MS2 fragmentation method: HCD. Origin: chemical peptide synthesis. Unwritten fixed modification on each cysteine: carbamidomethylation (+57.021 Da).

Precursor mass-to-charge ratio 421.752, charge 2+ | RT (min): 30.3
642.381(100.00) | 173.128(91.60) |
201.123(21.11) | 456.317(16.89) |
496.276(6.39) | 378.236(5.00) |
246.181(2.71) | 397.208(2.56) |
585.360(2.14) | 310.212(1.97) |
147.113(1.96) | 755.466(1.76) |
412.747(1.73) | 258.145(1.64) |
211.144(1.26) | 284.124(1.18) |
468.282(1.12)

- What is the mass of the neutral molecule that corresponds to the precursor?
  Multiplying (m/z − 1.00728) by 2 gives a neutral mass of 841.489 Da.

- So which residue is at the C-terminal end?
  K = lysine.

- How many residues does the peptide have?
  Its length is 8 residues.

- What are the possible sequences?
  SLGEPLVK (confidence 99%)

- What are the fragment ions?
  y6+ = 642.381, a2+ = 173.128, b2+ = 201.123, y4+ = 456.317, y7++ = 378.236, y2+ = 246.181, internal LGEP = 397.208, y5+ = 585.360, internal PLV = 310.212, y1+ = 147.113, y7+ = 755.466, p-H2O++ = 412.747, b3+ = 258.145, internal PL = 211.144, internal GEP = 284.124

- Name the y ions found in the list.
  y1, y2, y4, y5, y6 and y7.

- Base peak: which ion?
  m/z 642.381 = y6+; the last 6 residues (GEPLVK), charge 1+.